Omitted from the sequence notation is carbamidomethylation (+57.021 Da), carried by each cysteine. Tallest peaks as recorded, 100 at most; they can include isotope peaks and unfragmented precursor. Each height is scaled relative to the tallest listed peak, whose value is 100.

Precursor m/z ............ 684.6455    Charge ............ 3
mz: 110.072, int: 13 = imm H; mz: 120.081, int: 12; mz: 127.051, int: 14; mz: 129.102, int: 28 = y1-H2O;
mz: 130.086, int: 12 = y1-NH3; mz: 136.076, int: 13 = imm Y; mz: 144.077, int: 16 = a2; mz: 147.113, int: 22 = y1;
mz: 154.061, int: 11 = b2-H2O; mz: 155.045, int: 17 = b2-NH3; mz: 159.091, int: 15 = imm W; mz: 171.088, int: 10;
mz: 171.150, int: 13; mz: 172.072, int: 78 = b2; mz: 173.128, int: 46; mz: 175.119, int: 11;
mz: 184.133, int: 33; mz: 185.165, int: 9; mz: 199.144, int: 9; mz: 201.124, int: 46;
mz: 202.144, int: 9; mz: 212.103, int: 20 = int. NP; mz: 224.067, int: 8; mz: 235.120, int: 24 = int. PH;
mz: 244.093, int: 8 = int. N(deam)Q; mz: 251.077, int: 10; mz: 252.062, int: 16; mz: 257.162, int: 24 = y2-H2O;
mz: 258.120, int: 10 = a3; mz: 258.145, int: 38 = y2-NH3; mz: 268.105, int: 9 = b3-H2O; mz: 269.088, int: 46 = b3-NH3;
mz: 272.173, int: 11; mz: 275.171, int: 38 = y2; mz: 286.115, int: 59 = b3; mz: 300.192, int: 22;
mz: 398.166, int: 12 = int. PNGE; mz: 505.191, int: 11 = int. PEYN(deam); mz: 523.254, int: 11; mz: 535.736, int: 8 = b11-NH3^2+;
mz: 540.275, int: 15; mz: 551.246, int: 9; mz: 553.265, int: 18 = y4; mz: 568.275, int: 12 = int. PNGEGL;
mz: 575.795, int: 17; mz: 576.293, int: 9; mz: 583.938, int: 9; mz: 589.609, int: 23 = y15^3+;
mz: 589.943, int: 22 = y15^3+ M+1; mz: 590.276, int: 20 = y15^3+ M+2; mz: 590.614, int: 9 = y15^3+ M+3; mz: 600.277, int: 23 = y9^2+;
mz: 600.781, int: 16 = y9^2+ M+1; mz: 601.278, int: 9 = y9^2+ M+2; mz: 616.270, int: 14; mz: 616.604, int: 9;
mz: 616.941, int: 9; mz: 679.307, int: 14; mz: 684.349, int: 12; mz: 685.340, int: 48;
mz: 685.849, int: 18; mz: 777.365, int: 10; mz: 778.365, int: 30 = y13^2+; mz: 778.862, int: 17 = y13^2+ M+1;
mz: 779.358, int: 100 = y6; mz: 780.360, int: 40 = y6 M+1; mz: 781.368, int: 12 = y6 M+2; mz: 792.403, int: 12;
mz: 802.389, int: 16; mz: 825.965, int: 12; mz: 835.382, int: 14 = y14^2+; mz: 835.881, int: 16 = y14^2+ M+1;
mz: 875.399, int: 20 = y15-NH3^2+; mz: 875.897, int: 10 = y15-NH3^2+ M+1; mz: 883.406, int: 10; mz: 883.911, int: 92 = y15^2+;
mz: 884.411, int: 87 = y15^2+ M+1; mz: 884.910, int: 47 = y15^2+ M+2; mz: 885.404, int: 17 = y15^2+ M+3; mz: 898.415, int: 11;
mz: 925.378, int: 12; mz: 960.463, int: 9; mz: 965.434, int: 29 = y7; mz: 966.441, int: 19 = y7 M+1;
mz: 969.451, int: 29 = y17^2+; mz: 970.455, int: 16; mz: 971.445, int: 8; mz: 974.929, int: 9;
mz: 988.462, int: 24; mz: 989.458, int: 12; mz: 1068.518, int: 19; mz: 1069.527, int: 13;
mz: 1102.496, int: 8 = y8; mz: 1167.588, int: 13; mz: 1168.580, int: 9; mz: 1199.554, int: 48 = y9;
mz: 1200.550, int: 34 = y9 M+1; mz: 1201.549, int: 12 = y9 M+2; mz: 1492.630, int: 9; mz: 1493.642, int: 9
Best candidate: NGNPNGEGLPHWPEYN(deam)QK
Conf.: 99%
Formula: C90H126N26O30
Calculated monoisotopic mass: 2050.9133 Da
Precursor mass error: +0.7 ppm
Intensity explained: 66%
Bonds covered: 12 of 17
From protein: Liver carboxylesterase 1 (CES1, P23141)
Protein positions: 506-523
Residues the ladder does not order: G6-L9, P13-E14, Y15-N16

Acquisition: The biological source of the sample is Homo sapiens. Peptides were produced with trypsin as the protease. Fragmentation: HCD.